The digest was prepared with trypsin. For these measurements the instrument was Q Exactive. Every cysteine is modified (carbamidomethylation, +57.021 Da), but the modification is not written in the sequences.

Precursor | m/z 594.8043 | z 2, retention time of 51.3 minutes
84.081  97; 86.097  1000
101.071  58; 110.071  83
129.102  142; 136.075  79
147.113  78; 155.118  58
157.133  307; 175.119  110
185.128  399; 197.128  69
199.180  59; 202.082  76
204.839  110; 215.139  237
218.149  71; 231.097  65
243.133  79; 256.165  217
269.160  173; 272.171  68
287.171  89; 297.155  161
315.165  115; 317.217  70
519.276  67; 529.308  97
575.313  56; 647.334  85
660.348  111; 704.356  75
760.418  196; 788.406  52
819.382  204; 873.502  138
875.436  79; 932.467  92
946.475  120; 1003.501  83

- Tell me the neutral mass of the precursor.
  The expression (m/z − 1.00728) × 2 evaluates to 1187.594 Da.

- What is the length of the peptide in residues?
  11 amino acid residues.

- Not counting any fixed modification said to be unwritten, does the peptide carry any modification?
  No modification to report.

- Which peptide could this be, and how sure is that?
  * EIASQMSGLPR, 0.99

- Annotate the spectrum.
  m/z 86.097: immonium L/I
m/z 215.139: a2+
m/z 946.475: y9+
m/z 660.348: y6+
m/z 175.119: y1+
m/z 529.308: y5+
m/z 243.133: b2+
m/z 875.436: y8+
m/z 272.171: y2+
m/z 101.071: immonium Q
m/z 788.406: y7+
Likely co-fragmented peptide: GGSIILQSDVAK, charge 2, m/z 594.33; its peaks: y1+ 147.113, b3+ 202.082, y2+ 218.149, b4+ 315.165, y3+ 317.217, y5+ 519.276, y6+ 647.334, y7+ 760.418, y8+ 873.502